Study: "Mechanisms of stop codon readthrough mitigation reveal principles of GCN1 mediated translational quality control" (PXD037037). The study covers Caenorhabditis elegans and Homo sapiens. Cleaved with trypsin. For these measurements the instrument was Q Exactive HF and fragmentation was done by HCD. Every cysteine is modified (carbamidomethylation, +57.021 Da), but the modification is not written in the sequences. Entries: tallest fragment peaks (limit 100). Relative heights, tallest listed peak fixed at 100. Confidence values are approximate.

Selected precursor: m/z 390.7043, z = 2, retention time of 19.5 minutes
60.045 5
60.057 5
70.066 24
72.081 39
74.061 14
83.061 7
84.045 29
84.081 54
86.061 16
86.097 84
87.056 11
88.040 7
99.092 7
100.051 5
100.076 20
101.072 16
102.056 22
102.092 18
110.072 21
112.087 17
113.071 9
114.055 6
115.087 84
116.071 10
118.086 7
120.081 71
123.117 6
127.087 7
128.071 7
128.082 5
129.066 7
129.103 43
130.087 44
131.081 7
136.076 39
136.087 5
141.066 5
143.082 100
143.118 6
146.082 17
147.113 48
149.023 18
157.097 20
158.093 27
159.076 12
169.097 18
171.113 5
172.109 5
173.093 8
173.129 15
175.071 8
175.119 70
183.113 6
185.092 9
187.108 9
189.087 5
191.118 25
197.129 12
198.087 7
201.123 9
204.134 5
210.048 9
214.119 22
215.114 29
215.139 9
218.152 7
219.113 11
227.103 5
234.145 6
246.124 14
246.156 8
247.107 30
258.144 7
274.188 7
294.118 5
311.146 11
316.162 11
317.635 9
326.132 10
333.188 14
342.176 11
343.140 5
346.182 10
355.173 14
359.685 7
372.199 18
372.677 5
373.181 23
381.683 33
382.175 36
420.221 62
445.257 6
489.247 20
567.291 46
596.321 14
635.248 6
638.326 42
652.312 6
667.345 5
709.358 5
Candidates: {"AAAFSSAR": "99%"}
Precursor mass error: +1.8 ppm
Intensity explained: 32%
Bond coverage: 7 of 7
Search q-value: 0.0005
Species: Caenorhabditis elegans
Order taken from the database: none
Ion assignments: 60.045 is imm S, 112.087 is imm R-NH3, 115.087 is a2, 120.081 is imm F, 143.082 is b2, 158.093 is y1-NH3, 175.119 is y1, 214.119 is b3, 246.156 is y2, 316.162 is y3-NH3, 333.188 is y3, 346.182 is y7-H2O^2+, 420.221 is y4, 567.291 is y5, 638.326 is y6, 709.358 is y7